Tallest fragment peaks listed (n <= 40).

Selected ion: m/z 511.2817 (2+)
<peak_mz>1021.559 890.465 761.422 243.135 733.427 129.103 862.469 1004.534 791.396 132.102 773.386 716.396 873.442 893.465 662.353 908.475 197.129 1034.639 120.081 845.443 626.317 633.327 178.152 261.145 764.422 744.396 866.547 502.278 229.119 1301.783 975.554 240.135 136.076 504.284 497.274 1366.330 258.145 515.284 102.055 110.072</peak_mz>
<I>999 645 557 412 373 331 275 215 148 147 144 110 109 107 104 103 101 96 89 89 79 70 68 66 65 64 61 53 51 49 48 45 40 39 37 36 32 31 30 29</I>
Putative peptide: KEKEFVEI [99%]
Chemical formula: C47H76N10O15
Monoisotopic mass: 1020.5492 Da
Precursor error: -0.3 ppm
Backbone bonds with an ion: 6 of 7
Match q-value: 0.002
Source protein: Probable ATP-dependent RNA helicase DDX60-like (DDX60L, Q5H9U9)
Position in protein: 1255-1262
Species: Homo sapiens
Precursor neutral mass: 1020.549 Da
Residues the ladder does not order: K3-E4
Labelled peaks: Imm-E at 102.055; Imm-F at 120.081; y1 at 132.102; int. VE at 229.119; b2-H2O at 240.135; y2-H2O at 243.135; b2 at 258.145; y2 at 261.145; b4-H2O at 497.274; precursor-H2O(2+) at 502.278; int. KEFV at 504.284; b4 at 515.284; b5 at 662.353; a6 at 733.427; b6-NH3 at 744.396; b6 at 761.422; y6 at 764.422; a7 at 862.469; b7-NH3 at 873.442; b7 at 890.465; y7 at 893.465; precursor at 1021.559

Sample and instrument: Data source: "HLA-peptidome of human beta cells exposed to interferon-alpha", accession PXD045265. Sample species: Homo sapiens. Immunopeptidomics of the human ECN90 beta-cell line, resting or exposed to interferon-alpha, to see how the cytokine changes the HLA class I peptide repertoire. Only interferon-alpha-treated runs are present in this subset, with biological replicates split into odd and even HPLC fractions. The sample: strain: ECN90 beta-cell line; material: pancreatic beta cells; treatment: interferon-alpha; fraction: even HPLC fractions pool. No enzymatic digestion preceded the measurement of these peptides. The data come from Q Exactive HF.